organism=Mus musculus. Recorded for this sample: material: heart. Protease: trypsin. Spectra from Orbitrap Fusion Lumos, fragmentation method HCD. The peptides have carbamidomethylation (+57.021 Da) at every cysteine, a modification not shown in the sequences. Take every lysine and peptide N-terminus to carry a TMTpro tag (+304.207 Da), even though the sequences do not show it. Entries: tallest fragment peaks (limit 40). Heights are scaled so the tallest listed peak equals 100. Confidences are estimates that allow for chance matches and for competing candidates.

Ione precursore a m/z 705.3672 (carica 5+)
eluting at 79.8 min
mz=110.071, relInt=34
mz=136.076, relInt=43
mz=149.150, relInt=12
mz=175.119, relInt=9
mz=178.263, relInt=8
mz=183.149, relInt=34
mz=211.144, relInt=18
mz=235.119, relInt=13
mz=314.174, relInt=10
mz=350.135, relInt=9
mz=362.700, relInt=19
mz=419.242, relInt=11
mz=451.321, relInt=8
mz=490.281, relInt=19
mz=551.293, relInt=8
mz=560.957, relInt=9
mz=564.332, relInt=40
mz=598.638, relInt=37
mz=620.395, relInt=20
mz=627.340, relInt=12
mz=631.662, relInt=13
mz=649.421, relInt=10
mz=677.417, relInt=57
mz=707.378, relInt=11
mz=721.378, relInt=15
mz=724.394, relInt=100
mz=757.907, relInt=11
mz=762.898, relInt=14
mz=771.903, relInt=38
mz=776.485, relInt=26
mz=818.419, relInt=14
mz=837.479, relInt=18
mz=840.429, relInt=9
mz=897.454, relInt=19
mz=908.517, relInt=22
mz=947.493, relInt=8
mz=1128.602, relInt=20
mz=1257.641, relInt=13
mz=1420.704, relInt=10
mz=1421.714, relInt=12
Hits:
1. TTGIVLDSGDGVTHNVPIYEGYALPHAIMR plus a sodium ion in place of a proton (+21.982 Da), site not determined	0.90
Precursor neutral mass: 3521.800 Da
Peak identities:
110.071 Imm-H
136.076 Imm-Y
175.119 y1
183.149 internal-PI-28
211.144 internal-PI
235.119 internal-PH
314.174 y5^2
350.135 internal-YEG
362.700 y6^2
419.242 y3
490.281 y4
564.332 b3
627.340 y5
649.421 a4
677.417 b4
724.394 y6
776.485 b5
837.479 y7
840.429 b14^2
897.454 b15^2
908.517 y8
1128.602 y10
1257.641 y11
1420.704 y12
1421.714 y12 isotope